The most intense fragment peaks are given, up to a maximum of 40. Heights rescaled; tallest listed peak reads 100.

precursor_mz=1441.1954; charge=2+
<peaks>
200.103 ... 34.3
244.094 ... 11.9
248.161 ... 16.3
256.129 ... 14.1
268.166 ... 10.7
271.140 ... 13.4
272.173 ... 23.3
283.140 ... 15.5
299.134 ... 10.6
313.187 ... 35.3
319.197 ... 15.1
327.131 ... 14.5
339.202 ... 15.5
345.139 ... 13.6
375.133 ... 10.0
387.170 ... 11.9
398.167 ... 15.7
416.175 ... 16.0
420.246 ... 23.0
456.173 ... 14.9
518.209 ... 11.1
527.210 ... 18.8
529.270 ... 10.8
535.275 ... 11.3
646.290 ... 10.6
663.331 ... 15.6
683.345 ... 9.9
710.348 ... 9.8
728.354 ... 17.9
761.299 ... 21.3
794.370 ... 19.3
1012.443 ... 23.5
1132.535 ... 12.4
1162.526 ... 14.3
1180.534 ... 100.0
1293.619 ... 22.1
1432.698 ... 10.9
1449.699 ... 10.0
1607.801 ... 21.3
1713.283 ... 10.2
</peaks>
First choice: IAQATDGALASGAM(ox)GTGVLPASMMQDTATK
ID confidence: very likely
Calculated monoisotopic mass: 2880.3667 Da; Neutral mass: 2880.376 Da; Residues whose order the peaks leave open: I1-Q3, A4-A8, L9-T16, G17-V18, P20-A21, S22-M23, T29-K30
Explained peaks:
<peaks>
200.103 ... 34.3 (internal AQ)
244.094 ... 11.9 (internal QD)
248.161 ... 16.3 (y2)
256.129 ... 14.1 (internal PAS)
268.166 ... 10.7 (unassigned)
271.140 ... 13.4 (internal AQA)
272.173 ... 23.3 (unassigned)
283.140 ... 15.5 (unassigned)
299.134 ... 10.6 (unassigned)
313.187 ... 35.3 (b3)
319.197 ... 15.1 (y3)
327.131 ... 14.5 (internal QDT-H2O)
339.202 ... 15.5 (unassigned)
345.139 ... 13.6 (internal QDT)
375.133 ... 10.0 (internal MQD)
387.170 ... 11.9 (internal PASM)
398.167 ... 15.7 (unassigned)
416.175 ... 16.0 (internal QATD)
420.246 ... 23.0 (y4)
456.173 ... 14.9 (unassigned)
518.209 ... 11.1 (internal PASMM)
527.210 ... 18.8 (unassigned)
529.270 ... 10.8 (unassigned)
535.275 ... 11.3 (y5)
646.290 ... 10.6 (unassigned)
663.331 ... 15.6 (y6)
683.345 ... 9.9 (unassigned)
710.348 ... 9.8 (b8-H2O)
728.354 ... 17.9 (b8)
761.299 ... 21.3 (unassigned)
794.370 ... 19.3 (y7)
1012.443 ... 23.5 (y9)
1132.535 ... 12.4 (y24-H2O 2+)
1162.526 ... 14.3 (y11-H2O)
1180.534 ... 100.0 (y11)
1293.619 ... 22.1 (y12)
1432.698 ... 10.9 (unassigned)
1449.699 ... 10.0 (y14)
1607.801 ... 21.3 (unassigned)
1713.283 ... 10.2 (unassigned)
</peaks>

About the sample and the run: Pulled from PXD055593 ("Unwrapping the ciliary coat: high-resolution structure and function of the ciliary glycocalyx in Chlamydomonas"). The sample was obtained from Chlamydomonas reinhardtii. Conditions of this sample: strain: M32; genotype: wild type; material: isolated cilia. Protease used: trypsin. Spectra were recorded on Q Exactive HF using HCD fragmentation.